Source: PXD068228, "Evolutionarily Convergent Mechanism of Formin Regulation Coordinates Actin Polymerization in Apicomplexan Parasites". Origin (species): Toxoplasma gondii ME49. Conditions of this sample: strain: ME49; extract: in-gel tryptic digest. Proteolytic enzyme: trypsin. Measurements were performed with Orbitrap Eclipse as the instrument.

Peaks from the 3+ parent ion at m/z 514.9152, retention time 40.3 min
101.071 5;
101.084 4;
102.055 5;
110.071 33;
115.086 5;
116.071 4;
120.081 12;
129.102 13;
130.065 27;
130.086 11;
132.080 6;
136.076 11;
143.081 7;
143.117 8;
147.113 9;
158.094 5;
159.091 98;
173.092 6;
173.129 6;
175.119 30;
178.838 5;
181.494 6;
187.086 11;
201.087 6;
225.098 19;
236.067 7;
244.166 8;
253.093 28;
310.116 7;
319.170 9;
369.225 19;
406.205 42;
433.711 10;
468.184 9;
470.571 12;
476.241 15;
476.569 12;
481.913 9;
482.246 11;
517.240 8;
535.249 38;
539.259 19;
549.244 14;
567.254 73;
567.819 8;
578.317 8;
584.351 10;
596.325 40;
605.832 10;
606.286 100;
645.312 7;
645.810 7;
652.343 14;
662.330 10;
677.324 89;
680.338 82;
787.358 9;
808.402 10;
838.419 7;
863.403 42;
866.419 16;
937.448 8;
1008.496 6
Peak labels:
175.119: y1 +R
319.170: y3 +GS
406.205: y4 +S
535.249: y5 +E
606.286: y6 +A
677.324: y7 +A
863.403: y8 +W
225.098: b2 +HS
468.184: b5 +GEG
567.254: b6 +V
680.338: b7 +L
866.419: b8 +W
433.711: b8^2
937.448: b9 +A
1008.496: b10 +A
158.094: y1-17
517.240: y5-18
549.244: b6-18
662.330: b7-18
539.259: a6
652.343: a7
838.419: a8
115.086: int. AA-28
143.081: int. AA
173.092: int. AE-28
201.087: int. AE
102.055: imm E
110.071: imm H
159.091: imm W
Potential peptides:
  HSGEGVLWAAESGSR	0.99
PTMs: none
Precursor mass error: +1.0 ppm
Share of listed intensity explained: 68%
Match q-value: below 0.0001
Taxon: Toxoplasma gondii